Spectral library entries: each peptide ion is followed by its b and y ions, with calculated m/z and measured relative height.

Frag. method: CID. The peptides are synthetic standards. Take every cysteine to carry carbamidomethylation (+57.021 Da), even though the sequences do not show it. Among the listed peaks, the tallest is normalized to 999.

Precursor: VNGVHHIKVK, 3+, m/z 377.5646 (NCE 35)
147.113	8	y1
214.119	121	b2
244.184	7	y4++
246.181	13	y2
254.137	10	b5++
271.140	14	b3
312.713	69	y5++
322.667	16	b6++
370.208	22	b4
379.209	2	b7++
381.243	41	y6++
430.777	49	y7++
443.256	16	b8++
459.288	999	y8++
487.360	18	y4
507.267	93	b5
516.309	900	y9++
624.419	10	y5
644.326	4	b6
757.410	1	b7
761.478	2	y6
885.505	1	b8

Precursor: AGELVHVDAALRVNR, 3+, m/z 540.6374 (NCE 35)
175.119	13	y1
258.108	94	b3
289.162	4	y2
304.164	1	b6++
329.211	7	y5++
364.730	8	y6++
371.193	125	b4
388.230	16	y3
411.211	5	b8++
446.730	2	b9++
470.261	58	b5
482.248	4	b10++
507.296	310	y9++
544.331	3	y4
575.826	999	y10++
607.320	78	b6
616.841	39	b12++
625.360	681	y11++
657.415	3	y5
666.375	7	b13++
681.902	377	y12++
706.388	42	b7
723.397	19	b14++
728.453	4	y6
746.423	59	y13++
774.934	61	y14++
799.490	37	y7
821.415	163	b8
892.452	4	b9
914.517	6	y8
963.489	5	b10
1013.585	2	y9
1076.573	2	b11
1232.675	1	b12

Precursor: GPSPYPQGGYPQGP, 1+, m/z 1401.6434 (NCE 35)
398.203	34	y4
502.230	10	b5
561.267	38	y5
599.282	6	b6
618.288	10	y6
675.310	36	y7
727.341	111	b7
784.362	78	b8
803.368	22	y8
841.384	96	b9
900.421	926	y9
1004.447	999	b10
1063.484	60	y10
1101.500	35	b11
1160.537	715	y11
1229.559	399	b12
1247.569	213	y12
1286.580	444	b13
1344.622	18	y13

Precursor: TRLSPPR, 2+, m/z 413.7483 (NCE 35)
175.119	341	y1
258.156	352	b2
272.172	156	y2
278.166	197	b5++
285.174	96	y5++
326.692	143	b6++
363.224	195	y6++
369.224	507	y3
371.240	213	b3
456.257	383	y4
458.272	508	b4
555.325	331	b5
569.341	999	y5
652.378	252	b6
725.442	16	y6

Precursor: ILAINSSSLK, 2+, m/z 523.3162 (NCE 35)
227.175	240	b2
260.197	6	y2
261.150	1	y5++
298.213	105	b3
318.172	1	y6++
347.229	19	y3
410.232	26	y8++
411.297	60	b4
434.261	17	y4
466.774	30	y9++
612.372	8	b6
635.336	211	y6
699.404	16	b7
748.420	170	y7
786.436	4	b8
819.457	999	y8
899.520	9	b9
932.541	54	y9

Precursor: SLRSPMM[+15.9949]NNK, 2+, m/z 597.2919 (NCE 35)
201.123	104	b2
261.156	102	y2
271.158	29	b5++
327.141	31	y5++
336.679	23	b6++
357.224	609	b3
375.199	244	y3
410.196	124	b7++
419.183	115	y7++
444.257	382	b4
467.218	57	b8++
497.234	445	y8++
522.234	339	y4
524.239	469	b9++
541.309	690	b5
553.776	377	y9++
653.275	999	y5
672.350	507	b6
750.327	271	y6
819.385	645	b7
837.359	479	y7
933.428	325	b8
993.460	103	y8
1047.471	553	b9

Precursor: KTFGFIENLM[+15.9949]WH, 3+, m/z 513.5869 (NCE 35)
156.077	59	y1
189.113	4	b3++
230.150	32	b2
245.099	25	y3++
291.158	8	b5++
301.641	86	y4++
342.156	350	y2
347.700	174	b6++
358.663	244	y5++
377.218	64	b3
412.221	374	b7++
423.184	353	y6++
434.240	65	b4
469.243	218	b8++
479.726	413	y7++
489.191	792	y3
525.785	248	b9++
553.260	31	y8++
581.308	999	b5
599.302	254	b10++
602.276	296	y4
655.305	138	y10++
692.342	68	b11++
694.392	511	b6
705.829	122	y11++
716.318	594	y5
823.435	196	b7
845.361	200	y6
937.478	113	b8
958.445	8	y7
1050.562	13	b9
1105.514	1	y8
1162.535	1	y9
1197.597	2	b10

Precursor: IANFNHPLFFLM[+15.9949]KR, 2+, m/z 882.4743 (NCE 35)
299.171	18	b3
303.214	22	y2
446.240	21	b4
450.249	32	y3
454.243	2	b8++
534.307	19	y8++
560.283	44	b5
563.333	44	y4
601.311	3	b10++
602.837	19	y9++
659.858	44	y10++
697.342	523	b6
710.402	102	y5
733.392	82	y11++
790.414	206	y12++
794.394	78	b7
795.419	24	b13++
825.932	104	y13++
857.470	144	y6
907.478	71	b8
970.554	48	y7
1054.547	97	b9
1067.607	999	y8
1201.615	73	b10
1204.666	204	y9
1314.699	66	b11
1318.709	84	y10
1461.735	18	b12
1465.777	14	y11
1579.820	3	y12
1589.830	99	b13

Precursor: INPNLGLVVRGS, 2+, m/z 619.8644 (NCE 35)
228.134	44	b2
319.172	42	y3
325.187	13	b3
344.211	1	y7++
418.241	61	y4
439.230	11	b4
457.775	1	y9++
506.301	999	y10++
517.309	81	y5
538.832	81	b10++
552.314	53	b5
563.322	30	y11++
567.343	30	b11++
609.336	7	b6
630.393	22	y6
687.415	139	y7
722.420	31	b7
800.499	31	y8
821.488	29	b8
914.542	10	y9
920.556	33	b9
1011.595	266	y10
1076.657	1	b10
1125.637	2	y11
1133.679	1	b11

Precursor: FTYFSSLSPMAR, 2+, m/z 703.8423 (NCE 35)
246.156	10	y2
249.123	34	b2
377.197	13	y3
381.202	4	y7++
412.187	86	b3
424.718	9	y8++
474.249	780	y4
498.253	11	y9++
559.255	115	b4
561.281	999	y5
579.784	204	y10++
630.308	40	y11++
646.287	88	b5
674.365	259	y6
733.319	50	b6
761.397	301	y7
846.403	228	b7
848.429	459	y8
933.435	178	b8
995.498	225	y9
1030.488	6	b9
1158.561	120	y10
1161.529	19	b10
1232.566	39	b11
1259.609	2	y11

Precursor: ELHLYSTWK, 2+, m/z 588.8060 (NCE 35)
243.134	7	b2
247.142	2	b4++
261.140	3	y4++
333.192	32	y2
372.190	8	b6++
380.193	139	b3
399.213	2	y6++
422.714	6	b7++
434.240	31	y3
467.743	999	y7++
493.277	92	b4
515.753	48	b8++
521.272	158	y4
524.285	126	y8++
656.340	43	b5
684.335	431	y5
743.372	17	b6
797.419	340	y6
844.420	14	b7
934.478	95	y7
1030.499	43	b8
1047.562	3	y8

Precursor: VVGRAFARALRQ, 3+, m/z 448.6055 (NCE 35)
147.076	142	y1
152.092	8	y2++
199.144	201	b2
206.637	14	b4++
242.156	5	b5++
244.153	110	y4++
256.166	4	b3
303.178	121	y2
315.690	3	b6++
322.204	19	y5++
357.722	55	y6++
412.267	196	b4
416.262	201	y3
429.259	731	b8++
431.256	522	y7++
464.777	38	b9++
466.775	219	y8++
483.304	84	b5
487.299	368	y4
521.319	241	b10++
573.336	125	y10++
599.370	999	b11++
622.870	84	y11++
630.372	40	b6
643.400	77	y5
701.409	70	b7
714.437	3	y6
857.510	5	b8
932.542	3	y8
1041.632	3	b10

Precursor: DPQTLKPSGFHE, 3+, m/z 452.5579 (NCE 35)
143.063	1	y2++
148.060	52	y1
213.087	90	b2
216.598	8	y3++
285.119	34	y2
288.624	5	y5++
341.146	62	b3
390.716	24	b7++
432.188	30	y3
442.193	69	b4
457.740	263	y8++
462.743	6	b9++
489.209	69	y4
536.277	15	b10++
555.277	285	b5
572.293	999	y10++
576.241	109	y5
604.807	119	b11++
620.820	30	y11++
673.294	572	y6
683.372	47	b6
780.425	1	b7
801.389	16	y7
867.457	1	b8
914.473	3	y8
924.479	1	b9
1015.521	1	y9
1071.547	3	b10